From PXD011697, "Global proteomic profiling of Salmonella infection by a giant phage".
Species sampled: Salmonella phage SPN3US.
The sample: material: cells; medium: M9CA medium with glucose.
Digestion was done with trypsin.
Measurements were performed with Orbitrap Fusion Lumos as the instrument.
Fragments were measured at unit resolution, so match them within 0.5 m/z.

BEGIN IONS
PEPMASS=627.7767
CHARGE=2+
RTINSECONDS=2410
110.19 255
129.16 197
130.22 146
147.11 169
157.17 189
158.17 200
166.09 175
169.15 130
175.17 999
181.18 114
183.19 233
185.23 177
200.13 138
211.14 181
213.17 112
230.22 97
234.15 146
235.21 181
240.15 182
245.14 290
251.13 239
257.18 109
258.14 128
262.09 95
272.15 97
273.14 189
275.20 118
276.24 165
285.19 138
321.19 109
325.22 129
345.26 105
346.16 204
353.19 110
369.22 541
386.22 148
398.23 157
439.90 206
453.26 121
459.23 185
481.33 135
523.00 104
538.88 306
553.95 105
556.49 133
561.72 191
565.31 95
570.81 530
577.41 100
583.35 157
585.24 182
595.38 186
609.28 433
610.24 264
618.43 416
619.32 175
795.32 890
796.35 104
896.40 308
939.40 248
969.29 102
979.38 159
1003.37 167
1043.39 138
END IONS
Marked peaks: 157.17 (y1-H2O), 158.17 (y1-NH3), 175.17 (y1), 234.15 (a2), 245.14 (b2-NH3), 258.14 (y2-H2O), 262.09 (b2), 276.24 (y2), 523.00 (b4), 618.43 (parent-H2O^2+), 979.38 (b8)
Matches:
#1 M[Oxidation]NM[Oxidation]NILDDTR, 98%
Mods: oxidation on M1 and oxidation on M3
Molecular formula: C48H83N15O20S2
Intensity explained: 22%
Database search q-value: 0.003
Protein match: Uncharacterized protein (SPN3US_0184, G5DES7)
Protein's organism: Salmonella phage